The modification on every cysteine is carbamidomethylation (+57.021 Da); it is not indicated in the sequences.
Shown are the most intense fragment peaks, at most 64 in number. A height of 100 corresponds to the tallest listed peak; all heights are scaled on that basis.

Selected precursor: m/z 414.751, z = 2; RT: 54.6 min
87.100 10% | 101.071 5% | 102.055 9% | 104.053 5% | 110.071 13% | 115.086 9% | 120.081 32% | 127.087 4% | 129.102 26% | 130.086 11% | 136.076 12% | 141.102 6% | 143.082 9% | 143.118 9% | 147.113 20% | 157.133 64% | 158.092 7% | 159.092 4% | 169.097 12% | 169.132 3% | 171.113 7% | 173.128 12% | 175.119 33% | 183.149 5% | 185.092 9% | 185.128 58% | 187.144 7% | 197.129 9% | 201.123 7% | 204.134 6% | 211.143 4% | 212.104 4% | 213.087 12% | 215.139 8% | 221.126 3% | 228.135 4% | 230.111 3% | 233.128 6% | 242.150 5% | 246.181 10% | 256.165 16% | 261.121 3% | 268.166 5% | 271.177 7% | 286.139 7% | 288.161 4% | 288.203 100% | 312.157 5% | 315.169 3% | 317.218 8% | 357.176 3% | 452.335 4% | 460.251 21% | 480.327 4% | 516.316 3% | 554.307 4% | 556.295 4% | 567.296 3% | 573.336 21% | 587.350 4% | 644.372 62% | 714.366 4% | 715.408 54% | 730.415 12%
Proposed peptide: IAALGDLR, confident
Molecular formula: C36H65N11O11
Share of listed intensity explained: 58%
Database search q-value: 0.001
Protein: Pyridoxal phosphate homeostasis protein (yggS, Q1LJ66)
Species: Cupriavidus metallidurans
Order taken from the database: G5-D6
Peak identities: y2 288.203 | a2 157.133 | y6 644.372 | b2 185.128 | y7 715.408 | y1 175.119 | y5 573.336 | y4 460.251 | b3 256.165 | internal LG-CO 143.118 | internal AA 143.082 | internal AA-CO 115.086 | y2-NH3 271.177 | y1-NH3 158.092 | internal LG 171.113 | internal LGD 286.139 | internal ALG 242.150 | internal ALGD 357.176

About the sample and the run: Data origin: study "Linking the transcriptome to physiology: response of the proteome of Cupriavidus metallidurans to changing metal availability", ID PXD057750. The sample under study is from Cupriavidus metallidurans CH34. Sample conditions: medium: Tris-buffered mineral salt medium with sodium gluconate. Enzyme: trypsin. Data were collected with HCD fragmentation on Orbitrap Exploris 480.